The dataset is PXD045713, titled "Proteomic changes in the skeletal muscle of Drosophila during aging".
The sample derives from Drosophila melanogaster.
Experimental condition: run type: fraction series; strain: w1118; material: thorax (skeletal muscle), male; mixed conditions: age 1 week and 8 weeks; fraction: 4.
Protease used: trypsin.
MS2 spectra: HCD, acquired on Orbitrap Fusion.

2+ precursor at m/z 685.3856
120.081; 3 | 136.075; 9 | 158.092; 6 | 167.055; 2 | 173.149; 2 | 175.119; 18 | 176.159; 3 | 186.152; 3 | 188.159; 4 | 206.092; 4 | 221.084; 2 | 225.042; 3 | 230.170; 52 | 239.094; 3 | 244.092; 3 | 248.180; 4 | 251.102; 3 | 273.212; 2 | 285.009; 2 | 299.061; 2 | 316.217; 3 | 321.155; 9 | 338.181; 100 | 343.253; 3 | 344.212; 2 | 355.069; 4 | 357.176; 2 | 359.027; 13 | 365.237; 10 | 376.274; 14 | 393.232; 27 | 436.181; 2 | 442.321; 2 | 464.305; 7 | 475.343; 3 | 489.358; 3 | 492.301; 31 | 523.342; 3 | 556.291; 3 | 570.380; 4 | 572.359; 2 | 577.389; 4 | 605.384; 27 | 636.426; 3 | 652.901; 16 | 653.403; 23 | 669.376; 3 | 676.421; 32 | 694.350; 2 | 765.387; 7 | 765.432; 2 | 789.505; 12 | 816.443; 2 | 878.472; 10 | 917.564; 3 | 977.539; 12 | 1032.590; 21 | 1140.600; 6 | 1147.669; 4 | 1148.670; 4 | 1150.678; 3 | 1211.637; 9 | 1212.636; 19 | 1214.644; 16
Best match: (tmt)-YVIALQDYR
Certainty: 99%
Chemical formula: C61[13C]4H101N14[15N]O17
Error: -2.8 ppm
Share of listed intensity explained: 66%
Bond coverage: 8 of 8
Protein: Myosin-VIIa (ck, Q9V3Z6)
Protein positions: 1562-1570
Organism: Drosophila melanogaster
Precursor neutral mass: 1368.757 Da
Interpreted peaks: {"338.181": "y2", "230.170": "tag ion", "676.421": "b4", "492.301": "b2", "393.232": "b1", "605.384": "b3", "1032.590": "b7", "175.119": "y1", "789.505": "b5", "977.539": "y8", "365.237": "a1", "878.472": "y7", "136.075": "imm Y", "321.155": "y2-NH3", "765.387": "y6", "464.305": "a2", "158.092": "y1-NH3", "577.389": "a3", "917.564": "b6", "244.092": "internal-QD", "357.176": "internal-LQD", "694.350": "y5", "436.181": "y3-NH3"}